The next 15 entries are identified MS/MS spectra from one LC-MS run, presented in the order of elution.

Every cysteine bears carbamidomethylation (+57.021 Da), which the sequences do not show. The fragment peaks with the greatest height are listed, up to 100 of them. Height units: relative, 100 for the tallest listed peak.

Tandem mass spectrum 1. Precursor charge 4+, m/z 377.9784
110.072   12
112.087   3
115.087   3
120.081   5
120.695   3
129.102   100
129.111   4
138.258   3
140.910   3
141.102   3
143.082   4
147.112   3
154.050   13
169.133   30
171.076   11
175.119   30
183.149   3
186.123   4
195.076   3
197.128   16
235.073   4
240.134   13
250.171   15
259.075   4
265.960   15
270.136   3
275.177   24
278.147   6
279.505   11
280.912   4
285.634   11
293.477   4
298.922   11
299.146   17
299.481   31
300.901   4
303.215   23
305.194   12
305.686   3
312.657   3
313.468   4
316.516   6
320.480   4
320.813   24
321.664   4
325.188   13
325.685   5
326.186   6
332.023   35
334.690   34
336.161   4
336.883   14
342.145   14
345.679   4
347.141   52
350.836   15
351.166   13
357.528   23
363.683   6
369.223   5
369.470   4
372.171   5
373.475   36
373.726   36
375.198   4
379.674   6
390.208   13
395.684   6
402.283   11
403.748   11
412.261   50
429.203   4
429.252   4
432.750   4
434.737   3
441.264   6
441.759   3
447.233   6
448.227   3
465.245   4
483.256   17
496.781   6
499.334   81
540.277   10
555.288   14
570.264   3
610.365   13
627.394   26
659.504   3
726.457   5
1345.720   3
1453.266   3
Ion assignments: y1 +R (175.119) | y2 +K (303.215) | y3 +V (402.283) | y4 +P (499.334) | y4++ (250.171) | y5 +Q (627.394) | y6 +V (726.457) | y7++ +P (412.261) | y7+++ (275.177) | y9+++ +GK (336.883) | b8++ (441.759) | y5-NH3 (610.365) | y5-NH3++ (305.686) | y7-NH3++ (403.748) | b2-H2O (240.134) | b4-H2O (483.256) | b5-H2O (540.277) | b6-H2O++ (334.690) | b8-H2O++ (432.750) | b9-H2O++ (496.781) | prec-H2O++++ (373.475) | prec-NH3++++ (373.726) | int. PV-CO (169.133) | int. GK (186.123) | int. PV (197.128) | int. PVQ (325.188) | R-NH3 immonium (112.087)
Interpretation: EKKDGKPVQPVKR
Assignment confidence: 99%
Also possible: -

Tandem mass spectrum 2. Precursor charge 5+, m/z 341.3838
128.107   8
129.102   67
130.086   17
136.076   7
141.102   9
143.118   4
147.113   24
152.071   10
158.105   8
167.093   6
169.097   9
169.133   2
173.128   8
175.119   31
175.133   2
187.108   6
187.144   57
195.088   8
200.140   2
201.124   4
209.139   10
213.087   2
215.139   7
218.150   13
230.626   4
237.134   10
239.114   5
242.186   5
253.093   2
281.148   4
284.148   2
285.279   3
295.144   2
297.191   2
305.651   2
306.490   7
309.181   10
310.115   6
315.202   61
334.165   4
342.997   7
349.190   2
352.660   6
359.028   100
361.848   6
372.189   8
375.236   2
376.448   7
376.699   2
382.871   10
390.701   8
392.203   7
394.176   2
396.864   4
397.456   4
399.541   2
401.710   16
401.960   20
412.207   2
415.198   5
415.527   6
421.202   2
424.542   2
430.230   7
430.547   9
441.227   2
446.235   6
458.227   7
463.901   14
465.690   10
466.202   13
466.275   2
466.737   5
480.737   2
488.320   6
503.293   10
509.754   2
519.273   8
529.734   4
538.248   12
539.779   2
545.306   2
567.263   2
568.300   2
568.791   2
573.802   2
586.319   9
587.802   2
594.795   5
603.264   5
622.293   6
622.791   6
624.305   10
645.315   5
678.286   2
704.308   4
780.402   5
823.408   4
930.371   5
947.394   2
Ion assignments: y1 +K (147.113) | y2 +A (218.150) | y3 +P (315.202) | y3++ (158.105) | y4 +D (430.230) | y5++ +H (284.148) | y6 +G (624.305) | y8 +GV (780.402) | y8++ (390.701) | y9+++ +H (306.490) | y10++ +T (509.754) | y11++ +D (567.263) | y12+++ +Q (421.202) | y13+++ +K (463.901) | b2 +VT (201.124) | y1-H2O (129.102) | y1-NH3 (130.086) | y2-H2O (200.140) | y3-H2O (297.191) | y12-H2O++ (622.293) | y12-NH3++ (622.791) | a2 (173.128) | prec+++ (568.300) | int. GHD (310.115) | int. KQD (372.189)
Interpretation: VTLKQDTHGVGHDPAK
Assignment confidence: 99%
Also possible: -

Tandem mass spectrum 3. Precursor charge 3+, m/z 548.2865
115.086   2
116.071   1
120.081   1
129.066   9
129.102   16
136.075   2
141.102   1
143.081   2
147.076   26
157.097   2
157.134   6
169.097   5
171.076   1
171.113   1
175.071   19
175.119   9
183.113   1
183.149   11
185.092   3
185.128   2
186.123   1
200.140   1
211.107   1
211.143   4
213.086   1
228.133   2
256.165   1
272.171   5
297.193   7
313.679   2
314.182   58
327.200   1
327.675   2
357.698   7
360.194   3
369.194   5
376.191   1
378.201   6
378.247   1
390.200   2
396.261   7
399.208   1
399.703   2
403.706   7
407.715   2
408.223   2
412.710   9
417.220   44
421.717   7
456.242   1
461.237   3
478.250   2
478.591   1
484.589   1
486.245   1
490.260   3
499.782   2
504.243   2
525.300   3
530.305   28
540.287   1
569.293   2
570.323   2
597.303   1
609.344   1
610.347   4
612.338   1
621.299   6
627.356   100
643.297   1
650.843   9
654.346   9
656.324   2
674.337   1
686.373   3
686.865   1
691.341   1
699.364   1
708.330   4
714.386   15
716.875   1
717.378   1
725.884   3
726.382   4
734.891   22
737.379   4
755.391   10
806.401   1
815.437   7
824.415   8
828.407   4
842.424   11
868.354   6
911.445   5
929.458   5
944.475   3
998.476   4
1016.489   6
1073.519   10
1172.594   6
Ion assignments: y1 +R (175.119) | y3 +NA (360.194) | y4 +G (417.220) | y5 +L (530.305) | y6 +P (627.356) | y6++ (314.182) | y7 +S (714.386) | y7++ (357.698) | y8 +T (815.437) | y8++ (408.223) | y9 +E (944.475) | y10 +E (1073.519) | y11 +V (1172.594) | y12++ +K (650.843) | y14++ +PA (734.891) | y14+++ (490.260) | b2 +SS (175.071) | b6 (570.323) | b7 +E (699.364) | b8 +E (828.407) | b9 +T (929.458) | b10 +S (1016.489) | y4-H2O (399.208) | y8-NH3++ (399.703) | y14-H2O++ (725.884) | y14-NH3++ (726.382) | b9-H2O (911.445) | b10-H2O (998.476) | a2 (147.076) | int. PA-CO (141.102) | int. SP-CO (157.097) | int. PA (169.097) | int. LG (171.113) | int. PL-CO (183.149) | int. SP (185.092) | int. AK (200.140) | int. PL (211.143) | int. PAK (297.193) | int. PAKV (396.261) | int. PAKVE (525.300) | int. PAKVEE (654.346)
Interpretation: SSPAKVEETSPLGNAR
Assignment confidence: 99%
Also possible: -

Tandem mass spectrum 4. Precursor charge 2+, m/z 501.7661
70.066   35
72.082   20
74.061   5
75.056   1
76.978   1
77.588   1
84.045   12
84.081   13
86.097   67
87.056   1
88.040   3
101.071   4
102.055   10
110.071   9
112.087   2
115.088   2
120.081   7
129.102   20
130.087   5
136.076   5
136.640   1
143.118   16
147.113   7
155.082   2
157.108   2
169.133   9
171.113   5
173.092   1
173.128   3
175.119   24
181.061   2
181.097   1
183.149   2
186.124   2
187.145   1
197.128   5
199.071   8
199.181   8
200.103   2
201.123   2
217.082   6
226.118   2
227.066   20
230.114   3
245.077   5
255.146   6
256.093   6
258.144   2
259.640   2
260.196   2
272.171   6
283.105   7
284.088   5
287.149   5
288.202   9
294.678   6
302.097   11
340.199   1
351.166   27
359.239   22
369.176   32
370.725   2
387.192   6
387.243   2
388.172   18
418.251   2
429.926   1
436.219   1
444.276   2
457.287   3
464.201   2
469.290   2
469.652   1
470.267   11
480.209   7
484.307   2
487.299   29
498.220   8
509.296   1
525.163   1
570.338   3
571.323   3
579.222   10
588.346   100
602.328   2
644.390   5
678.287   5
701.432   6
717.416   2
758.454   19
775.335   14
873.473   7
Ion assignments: y1 +R (175.119) | y2 +L (288.202) | y3 +A (359.239) | y4 +Q (487.299) | y5 +T (588.346) | y5++ (294.678) | y6 +I (701.432) | y7 +G (758.454) | y8 +N[Deamidated] (873.473) | b2 +EN[Deamidated] (245.077) | b3 +G (302.097) | y1-H2O (157.108) | y4-H2O (469.290) | y4-NH3 (470.267) | y5-H2O (570.338) | y5-NH3 (571.323) | y7-H2O++ (370.725) | b2-H2O (227.066) | b3-H2O (284.088) | b5-H2O (498.220) | a1 (102.055) | a2 (217.082) | int. GI-CO (143.118) | int. GI (171.113) | int. QA (200.103) | int. TQ (230.114) | T immonium (74.061) | E-H2O immonium (84.045) | L/I immonium (86.097) | Q immonium (101.071) | R-NH3 immonium (112.087)
Interpretation: EN[Deamidated]GITQALR
Assignment confidence: 99%
Also possible: -

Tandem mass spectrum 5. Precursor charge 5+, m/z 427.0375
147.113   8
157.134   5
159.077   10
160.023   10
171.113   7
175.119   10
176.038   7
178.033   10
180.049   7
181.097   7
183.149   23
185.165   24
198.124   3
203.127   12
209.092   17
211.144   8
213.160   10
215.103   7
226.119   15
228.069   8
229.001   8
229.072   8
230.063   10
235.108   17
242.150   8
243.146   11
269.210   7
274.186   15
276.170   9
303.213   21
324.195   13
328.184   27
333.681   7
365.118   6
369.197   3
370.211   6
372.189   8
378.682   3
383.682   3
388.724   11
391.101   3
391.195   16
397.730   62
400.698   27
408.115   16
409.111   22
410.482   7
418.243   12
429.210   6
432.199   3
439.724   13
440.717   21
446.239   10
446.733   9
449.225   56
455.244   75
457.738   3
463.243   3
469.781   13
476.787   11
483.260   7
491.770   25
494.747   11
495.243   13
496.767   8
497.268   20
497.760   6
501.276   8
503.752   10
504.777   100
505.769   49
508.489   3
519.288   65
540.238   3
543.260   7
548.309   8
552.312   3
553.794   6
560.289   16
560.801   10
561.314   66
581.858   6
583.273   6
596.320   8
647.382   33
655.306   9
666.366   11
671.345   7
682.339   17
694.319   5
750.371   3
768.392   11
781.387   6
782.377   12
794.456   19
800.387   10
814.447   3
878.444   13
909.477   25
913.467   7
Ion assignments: y1 +K (147.113) | y2 +R (303.213) | y3 +D (418.243) | y4 +T (519.288) | y5 +K (647.382) | y5++ (324.195) | y6 +F (794.456) | y6++ (397.730) | y7 +D (909.477) | y7++ (455.244) | y8++ +V (504.777) | y9++ +L (561.314) | b2 +NK (243.146) | b3 +E (372.189) | b4 +G (429.210) | b5 +N (543.260) | b6 +K (671.345) | b7 +E (800.387) | b7++ (400.698) | b8++ +P (449.225) | b9++ +I (505.769) | y4-H2O (501.276) | y6-H2O++ (388.724) | y7-H2O++ (446.239) | y7-NH3++ (446.733) | y9-H2O++ (552.312) | b2-NH3 (226.119) | b7-H2O (782.377) | b8-NH3++ (440.717) | b9-H2O++ (496.767) | b10-NH3++ (553.794) | int. PI-CO (183.149) | int. LV-CO (185.165) | int. PI (211.144) | int. LV (213.160) | int. VD (215.103) | int. FK (276.170) | int. LVD (328.184) | int. DFK (391.195)
Interpretation: NKEGNKEPILVDFKTDRK
Assignment confidence: 99%
Also possible: -

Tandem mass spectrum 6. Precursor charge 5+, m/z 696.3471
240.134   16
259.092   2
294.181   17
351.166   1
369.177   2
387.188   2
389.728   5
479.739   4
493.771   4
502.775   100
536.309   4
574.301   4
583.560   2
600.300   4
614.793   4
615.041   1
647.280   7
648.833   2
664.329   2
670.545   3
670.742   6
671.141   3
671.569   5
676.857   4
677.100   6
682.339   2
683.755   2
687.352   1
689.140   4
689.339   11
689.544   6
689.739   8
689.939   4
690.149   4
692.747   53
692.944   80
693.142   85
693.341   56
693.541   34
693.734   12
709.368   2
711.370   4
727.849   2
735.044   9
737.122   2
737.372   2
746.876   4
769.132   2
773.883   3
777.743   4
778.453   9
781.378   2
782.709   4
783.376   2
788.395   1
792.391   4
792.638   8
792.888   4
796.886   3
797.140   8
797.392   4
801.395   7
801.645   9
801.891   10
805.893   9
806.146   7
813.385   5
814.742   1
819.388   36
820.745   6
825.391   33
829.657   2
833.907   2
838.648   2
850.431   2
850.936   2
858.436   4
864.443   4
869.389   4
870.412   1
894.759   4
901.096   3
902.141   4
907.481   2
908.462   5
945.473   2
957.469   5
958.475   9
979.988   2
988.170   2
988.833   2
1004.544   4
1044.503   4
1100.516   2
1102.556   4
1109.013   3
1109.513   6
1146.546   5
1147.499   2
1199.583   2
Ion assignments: y2 +FK (294.181) | y4 +IE (536.309) | y6 +NK (778.453) | y6++ (389.728) | y7 +E (907.481) | y8 +P (1004.544) | y8++ (502.775) | y14+++ (574.301) | y18+++ (735.044) | y19+++ +K (777.743) | y20+++ +E (820.745) | y21+++ +M (864.443) | y22+++ +L (902.141) | y24+++ +EE (988.170) | b3 +EKE (387.188) | b9 (1147.499) | b20+++ (825.391) | y8-H2O++ (493.771) | y9-NH3 (1102.556) | y12-H2O++ (737.372) | y13-NH3++ (801.891) | b2-H2O (240.134) | b3-H2O (369.177) | b7-H2O (869.389) | b13-H2O++ (805.893) | b14-H2O++ (870.412) | prec-H2O^5 (692.747) | prec-NH3^5 (692.944) | int. EE (259.092) | int. PENKIE (711.370) | prec-NH3^5 13C (693.142) | prec-NH3^5 13C2 (693.341) | prec-NH3^5 13C3 (693.541)
Interpretation: EKEEEELMEKPQKETKKDEDPENKIEFK
Assignment confidence: 90%
Also possible: -

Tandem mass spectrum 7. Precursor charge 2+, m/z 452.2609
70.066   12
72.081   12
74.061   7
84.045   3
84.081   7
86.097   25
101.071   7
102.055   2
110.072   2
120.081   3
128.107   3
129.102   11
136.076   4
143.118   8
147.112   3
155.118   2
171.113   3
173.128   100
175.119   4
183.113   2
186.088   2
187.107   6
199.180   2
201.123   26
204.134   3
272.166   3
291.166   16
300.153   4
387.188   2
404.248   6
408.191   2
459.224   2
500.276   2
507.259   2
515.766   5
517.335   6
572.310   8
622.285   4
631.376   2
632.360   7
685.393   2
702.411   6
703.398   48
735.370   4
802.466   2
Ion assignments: y1 +K (147.112) | y2 +G (204.134) | y3 +S (291.166) | y4 +L (404.248) | y5 +L (517.335) | y6 +N[Deamidated] (632.360) | y7 +A (703.398) | y8 +V (802.466) | b2 +TV (201.123) | b4 +AN[Deamidated] (387.188) | b5 +L (500.276) | y1-H2O (129.102) | y2-NH3 (187.107) | y7-H2O (685.393) | b2-H2O (183.113) | a1 (74.061) | a2 (173.128) | int. VA-CO (143.118) | int. VA (171.113) | int. AN[Deamidated]L (300.153) | V immonium (72.081) | K-NH3 immonium (84.081) | L/I immonium (86.097)
Interpretation: TVAN[Deamidated]LLSGK
Assignment confidence: 99%
Also possible: -

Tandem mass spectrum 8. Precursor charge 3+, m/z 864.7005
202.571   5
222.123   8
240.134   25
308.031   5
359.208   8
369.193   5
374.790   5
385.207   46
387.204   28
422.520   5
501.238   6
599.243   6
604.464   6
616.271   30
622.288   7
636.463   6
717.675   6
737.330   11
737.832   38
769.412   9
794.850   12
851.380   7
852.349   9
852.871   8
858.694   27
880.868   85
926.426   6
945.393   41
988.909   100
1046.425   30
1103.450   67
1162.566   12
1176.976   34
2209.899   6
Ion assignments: y5 (769.412) | y5++ (385.207) | y9++ (622.288) | y11++ +TE (737.330) | y12++ +D (794.850) | y13++ +D (852.349) | y14++ +G (880.868) | y15++ +E (945.393) | y16++ +S (988.909) | y17++ +D (1046.425) | y18++ +N (1103.450) | y19++ +F (1176.976) | b2 +[Gln->pyro-Glu]-QK (240.134) | b3 +F (387.204) | b4 +N (501.238) | b5 +D (616.271) | b2-H2O (222.123) | b3-H2O (369.193) | b5-NH3 (599.243) | a3 (359.208) | prec-H2O+++ (858.694)
Interpretation: [Gln->pyro-Glu]-QKFNDSEGDDTEETEDYRQFR
Assignment confidence: 99%
Also possible: -

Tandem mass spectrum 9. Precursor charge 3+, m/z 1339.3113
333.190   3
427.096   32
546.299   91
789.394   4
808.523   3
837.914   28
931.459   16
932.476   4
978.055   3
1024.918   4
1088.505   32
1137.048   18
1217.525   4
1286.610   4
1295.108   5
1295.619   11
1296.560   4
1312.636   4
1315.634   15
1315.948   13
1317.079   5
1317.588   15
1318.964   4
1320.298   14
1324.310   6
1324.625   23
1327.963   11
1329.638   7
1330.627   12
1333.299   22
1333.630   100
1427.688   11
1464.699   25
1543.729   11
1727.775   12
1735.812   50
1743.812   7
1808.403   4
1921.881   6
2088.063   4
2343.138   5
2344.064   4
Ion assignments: y3 +SAR (333.190) | y9 (789.394) | y12 +GNQ (1088.505) | y14 +IE (1330.627) | y15 +P (1427.688) | y18 +TNT (1743.812) | b4 (546.299) | b7 +QQE (931.459) | b14++ (837.914) | b20++ (1137.048) | b23++ +TNT (1295.108) | b26++ +PIE (1464.699) | b32++ (1735.812) | y14-H2O (1312.636) | b23-NH3++ (1286.610) | prec-H2O+++ (1333.299) | prec-NH3+++ (1333.630) | b23++ 13C (1295.619)
Interpretation: FREIQQELSSGRNEGQLNGETNTPIEGNQAGDAAASAR
Assignment confidence: 90%
Also possible: -

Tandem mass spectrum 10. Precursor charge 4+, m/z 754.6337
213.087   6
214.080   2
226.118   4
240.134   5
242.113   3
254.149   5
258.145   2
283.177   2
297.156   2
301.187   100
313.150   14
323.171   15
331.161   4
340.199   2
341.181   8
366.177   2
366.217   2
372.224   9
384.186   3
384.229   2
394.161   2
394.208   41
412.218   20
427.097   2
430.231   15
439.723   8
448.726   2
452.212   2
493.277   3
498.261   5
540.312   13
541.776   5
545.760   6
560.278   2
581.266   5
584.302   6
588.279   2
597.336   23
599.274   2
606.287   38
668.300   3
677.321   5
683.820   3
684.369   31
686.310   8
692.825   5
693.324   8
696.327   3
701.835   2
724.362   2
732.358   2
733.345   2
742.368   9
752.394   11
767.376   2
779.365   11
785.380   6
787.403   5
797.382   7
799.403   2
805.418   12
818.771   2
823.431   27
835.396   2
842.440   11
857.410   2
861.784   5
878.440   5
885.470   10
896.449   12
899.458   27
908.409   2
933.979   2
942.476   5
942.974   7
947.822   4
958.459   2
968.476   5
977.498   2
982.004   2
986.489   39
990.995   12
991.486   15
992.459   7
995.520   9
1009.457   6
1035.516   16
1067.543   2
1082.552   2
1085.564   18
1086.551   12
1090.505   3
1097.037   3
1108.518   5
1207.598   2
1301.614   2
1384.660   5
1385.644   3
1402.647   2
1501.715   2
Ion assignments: y3 +PGK (301.187) | y4 +A (372.224) | y6 +PA (540.312) | y7 +G (597.336) | y8 +S (684.369) | y10 +SA (842.440) | y11 +G (899.458) | y12 +S (986.489) | y13 +V (1085.564) | y23++ (942.476) | y24++ +P (990.995) | y26++ +PD (1097.037) | b5 (430.231) | b7 +PG (584.302) | b9 +PA (752.394) | b10 +A (823.431) | b12 +PD (1035.516) | y3-H2O (283.177) | y12-H2O (968.476) | y13-H2O (1067.543) | y18-NH3++ (742.368) | y24-H2O++ (982.004) | y29-H2O++ (1207.598) | b3-H2O (254.149) | b4-H2O (341.181) | b5-H2O (412.218) | b10-H2O (805.418) | int. PD (213.087) | int. APG (226.118) | int. PAA (240.134) | int. SGP (242.113) | int. GPAA (297.156) | int. SAPG (313.150) | int. APGP (323.171) | int. TASA (331.161) | int. PGTGA (384.186) | int. PGPAA (394.208) | int. PAAPD (452.212) | y23++ 13C (942.974)
Interpretation: VTASAPGPAAPDPPGTGASGATVVSGSASGPAAPGK
Assignment confidence: 90%
Also possible: -

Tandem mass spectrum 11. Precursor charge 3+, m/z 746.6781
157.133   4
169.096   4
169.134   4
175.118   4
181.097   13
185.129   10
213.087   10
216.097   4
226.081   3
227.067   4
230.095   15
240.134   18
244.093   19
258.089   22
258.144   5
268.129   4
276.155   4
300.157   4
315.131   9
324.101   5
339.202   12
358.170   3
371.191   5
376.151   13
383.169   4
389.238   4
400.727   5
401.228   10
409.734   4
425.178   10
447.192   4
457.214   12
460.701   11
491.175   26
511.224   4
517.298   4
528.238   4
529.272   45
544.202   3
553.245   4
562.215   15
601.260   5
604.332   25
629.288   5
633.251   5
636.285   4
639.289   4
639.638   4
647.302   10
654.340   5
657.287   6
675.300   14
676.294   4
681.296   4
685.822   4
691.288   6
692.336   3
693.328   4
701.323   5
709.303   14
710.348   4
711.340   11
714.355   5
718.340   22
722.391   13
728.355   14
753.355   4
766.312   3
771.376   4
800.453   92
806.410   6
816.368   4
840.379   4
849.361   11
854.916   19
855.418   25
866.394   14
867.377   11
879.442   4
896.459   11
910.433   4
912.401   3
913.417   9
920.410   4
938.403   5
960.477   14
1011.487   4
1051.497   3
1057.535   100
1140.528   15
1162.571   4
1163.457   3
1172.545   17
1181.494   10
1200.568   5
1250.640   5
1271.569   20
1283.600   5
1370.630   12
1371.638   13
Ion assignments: y2 +EK (276.155) | y3 +L (389.238) | y4 +Q (517.298) | y5 +S (604.332) | y7 +PV (800.453) | y7++ (400.727) | y8 +C (960.477) | y9 +P (1057.535) | y9++ (529.272) | y10 +D (1172.545) | y12 +AQ (1371.638) | b2 +YC (324.101) | b7 (709.303) | b8 +G (766.312) | b9 +T (867.377) | b10 +A (938.403) | b12 +QD (1181.494) | y2-H2O (258.144) | y11-NH3 (1283.600) | y13-NH3++ (728.355) | b7-H2O (691.288) | b9-H2O (849.361) | b10-H2O (920.410) | b12-H2O (1163.457) | int. DP (213.087) | int. SQ (216.097) | int. PC-CO (230.095) | int. QD (244.093) | int. PC (258.089) | int. AQD (315.131) | int. GTAQ (358.170) | int. QLE (371.191)
Interpretation: YCSGLGAGTAQDPCPVSQLEK
Assignment confidence: 99%
Also possible: -

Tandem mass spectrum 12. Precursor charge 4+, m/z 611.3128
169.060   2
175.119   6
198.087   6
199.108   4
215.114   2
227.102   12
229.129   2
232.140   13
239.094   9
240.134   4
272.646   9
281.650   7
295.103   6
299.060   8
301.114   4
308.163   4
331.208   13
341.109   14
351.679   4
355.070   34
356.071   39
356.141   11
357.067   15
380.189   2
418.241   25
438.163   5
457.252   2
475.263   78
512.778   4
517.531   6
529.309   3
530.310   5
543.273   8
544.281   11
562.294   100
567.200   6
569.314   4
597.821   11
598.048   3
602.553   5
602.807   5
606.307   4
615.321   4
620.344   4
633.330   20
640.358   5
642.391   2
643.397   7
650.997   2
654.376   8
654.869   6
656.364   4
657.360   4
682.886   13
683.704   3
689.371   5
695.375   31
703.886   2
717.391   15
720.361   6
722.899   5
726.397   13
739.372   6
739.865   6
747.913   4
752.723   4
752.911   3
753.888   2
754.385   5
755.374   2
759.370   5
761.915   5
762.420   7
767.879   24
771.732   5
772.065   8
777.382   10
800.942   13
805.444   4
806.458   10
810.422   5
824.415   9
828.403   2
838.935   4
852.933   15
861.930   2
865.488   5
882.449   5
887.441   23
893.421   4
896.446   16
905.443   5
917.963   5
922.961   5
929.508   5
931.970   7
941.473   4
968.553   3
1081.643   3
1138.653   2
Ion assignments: y1 +R (175.119) | y2 +G (232.140) | y3 +V (331.208) | y4 +S (418.241) | y5 +G (475.263) | y6 +S (562.294) | y6++ (281.650) | y7 +A (633.330) | y8 +S (720.361) | y9 +G (777.382) | y15++ (722.899) | y17++ +GV (800.942) | y19++ +EK (929.508) | y21+++ +PE (695.375) | y23+++ +GD (752.723) | y24+++ +G (771.732) | b17++ (861.930) | b18++ +S (905.443) | y2-NH3 (215.114) | y5-H2O (457.252) | y5-H2O++ (229.129) | y6-H2O (544.281) | y6-H2O++ (272.646) | y7-H2O (615.321) | y7-H2O++ (308.163) | y8-H2O++ (351.679) | y9-H2O (759.370) | y9-H2O++ (380.189) | b2-H2O (169.060) | b4-H2O (341.109) | b5-H2O (438.163) | b6-H2O (567.200) | b14-H2O++ (739.372) | b14-NH3++ (739.865) | b15-H2O++ (767.879) | b16-H2O++ (824.415) | b17-H2O++ (852.933) | b18-H2O++ (896.446) | b19-H2O++ (931.970) | int. PE-CO (199.108) | int. PE (227.102) | y24+++ 13C (772.065)
Interpretation: EGGDPEEKGVDRLLGLGSASGSVGR
Assignment confidence: 99%
Also possible: -

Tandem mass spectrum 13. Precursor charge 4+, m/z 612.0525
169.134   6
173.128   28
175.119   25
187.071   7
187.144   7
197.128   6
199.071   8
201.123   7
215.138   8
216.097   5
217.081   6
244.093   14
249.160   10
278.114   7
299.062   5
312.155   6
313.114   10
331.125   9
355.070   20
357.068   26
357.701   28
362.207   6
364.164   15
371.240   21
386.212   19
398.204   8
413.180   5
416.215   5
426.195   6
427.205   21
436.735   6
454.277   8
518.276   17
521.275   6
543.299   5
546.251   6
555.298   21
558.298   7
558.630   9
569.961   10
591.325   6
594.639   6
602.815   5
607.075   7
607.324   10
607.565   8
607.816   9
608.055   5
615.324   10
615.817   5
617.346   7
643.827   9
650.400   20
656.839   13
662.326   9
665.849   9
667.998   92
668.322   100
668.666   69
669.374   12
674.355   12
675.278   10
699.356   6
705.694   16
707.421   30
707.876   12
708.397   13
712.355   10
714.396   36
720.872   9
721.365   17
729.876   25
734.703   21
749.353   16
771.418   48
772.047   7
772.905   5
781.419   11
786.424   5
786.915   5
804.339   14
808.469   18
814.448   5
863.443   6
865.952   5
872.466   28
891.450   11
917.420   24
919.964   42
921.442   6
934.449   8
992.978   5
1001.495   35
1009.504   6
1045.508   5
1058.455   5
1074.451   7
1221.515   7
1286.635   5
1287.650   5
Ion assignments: y1 +R (175.119) | y3 +HD (427.205) | y4 +K (555.298) | y10++ (643.827) | y11++ +K (707.876) | y12+++ +F (521.275) | y14++ +GY (891.450) | y14+++ (594.639) | y15++ +G (919.964) | y16++ +Y (1001.495) | y16+++ (667.998) | y17+++ +I (705.694) | y18+++ +S (734.703) | b3 +GGE (244.093) | b4 +S (331.125) | y11-NH3++ (699.356) | y16-NH3++ (992.978) | b4-H2O (313.114) | b5-H2O (426.195) | a3 (216.097) | int. YGG (278.114)
Interpretation: GGESIYGGYFKDENFILKHDR
Assignment confidence: 99%
Also possible: -
Looks chimeric with: KGDSSAEELKLATQLTGPVM[Oxidation]PVR (4+, m/z 611.58): y3 (371.240) | y4 (518.276) | b6 (546.251) | y5 (617.346) | y6 (714.396) | y7 (771.418) | b8 (804.339) | y8 (872.466) | b9 (917.420)

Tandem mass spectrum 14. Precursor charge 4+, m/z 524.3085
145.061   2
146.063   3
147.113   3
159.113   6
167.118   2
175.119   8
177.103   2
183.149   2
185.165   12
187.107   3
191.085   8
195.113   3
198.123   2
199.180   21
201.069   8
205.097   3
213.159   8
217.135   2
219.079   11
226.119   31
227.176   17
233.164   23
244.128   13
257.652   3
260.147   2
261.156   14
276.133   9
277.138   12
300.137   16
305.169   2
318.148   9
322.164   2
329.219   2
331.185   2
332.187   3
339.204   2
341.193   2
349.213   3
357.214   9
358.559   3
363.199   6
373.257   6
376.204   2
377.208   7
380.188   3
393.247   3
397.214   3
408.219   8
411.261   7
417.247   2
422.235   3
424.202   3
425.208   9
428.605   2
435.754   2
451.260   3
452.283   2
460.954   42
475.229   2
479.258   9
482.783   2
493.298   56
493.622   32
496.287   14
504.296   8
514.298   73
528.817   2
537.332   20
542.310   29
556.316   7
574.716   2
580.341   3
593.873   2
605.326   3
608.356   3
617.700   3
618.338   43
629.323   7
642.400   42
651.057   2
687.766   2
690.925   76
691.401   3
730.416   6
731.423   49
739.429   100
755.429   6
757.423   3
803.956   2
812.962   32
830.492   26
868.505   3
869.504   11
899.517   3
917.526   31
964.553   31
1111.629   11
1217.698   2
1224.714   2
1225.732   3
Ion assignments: y1 +K (147.113) | y3 +GG (261.156) | y5 +GV (417.247) | y6 +P (514.298) | y6++ (257.652) | y7 +D (629.323) | y8 +K (757.423) | y9++ +L (435.754) | y15++ (739.429) | y16++ +F (812.962) | y16+++ (542.310) | y17++ +L (869.504) | y18+++ +L (617.700) | b2 +GS (145.061) | b3 +V (244.128) | b4 +L (357.214) | b11 (1111.629) | b11++ (556.316) | b12 +L (1224.714) | b18++ (917.526) | y2-NH3 (187.107) | y15-H2O++ (730.416) | y16-H2O++ (803.956) | b3-H2O (226.119) | b4-H2O (339.204) | b5-H2O (452.283) | b16-H2O++ (830.492) | a4 (329.219) | int. PSR (341.193)
Interpretation: GSVLLFPSRPGLLKDPGVGGK
Assignment confidence: 99%
Also possible: -

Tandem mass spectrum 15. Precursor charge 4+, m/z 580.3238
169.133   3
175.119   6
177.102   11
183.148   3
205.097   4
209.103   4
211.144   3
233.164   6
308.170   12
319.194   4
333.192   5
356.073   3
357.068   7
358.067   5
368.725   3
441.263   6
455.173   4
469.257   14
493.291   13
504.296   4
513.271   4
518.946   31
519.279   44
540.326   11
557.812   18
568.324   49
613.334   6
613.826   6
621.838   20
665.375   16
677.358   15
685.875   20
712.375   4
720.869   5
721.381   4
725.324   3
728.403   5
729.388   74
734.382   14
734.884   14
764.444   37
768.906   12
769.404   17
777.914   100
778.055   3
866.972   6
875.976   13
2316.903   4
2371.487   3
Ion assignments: y1 +R (175.119) | y8++ (493.291) | y9++ +E (557.812) | y10++ +Q (621.838) | y11++ +Q (685.875) | y12++ +S (729.388) | y13++ +P (777.914) | y13+++ (518.946) | y15++ +PV (875.976) | b4 (469.257) | b5 +V (568.324) | b6 +P (665.375) | b6++ (333.192) | b7 +V (764.444) | y10-NH3++ (613.334) | y11-NH3++ (677.358) | y12-NH3++ (720.869) | y13-H2O++ (768.906) | y13-NH3++ (769.404) | y15-H2O++ (866.972) | a2 (233.164) | a4 (441.263) | a5 (540.326) | int. AH (209.103) | int. AHV (308.170) | y13+++ 13C (519.279)
Interpretation: FIAHVPVPSQQEIEEALVRR
Assignment confidence: 99%
Also possible: -

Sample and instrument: Species: Homo sapiens. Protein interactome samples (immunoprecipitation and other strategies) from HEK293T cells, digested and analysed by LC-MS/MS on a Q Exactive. Experimental condition: strain: HEK293T; material: cells. The protease used was trypsin. Fragmented by HCD.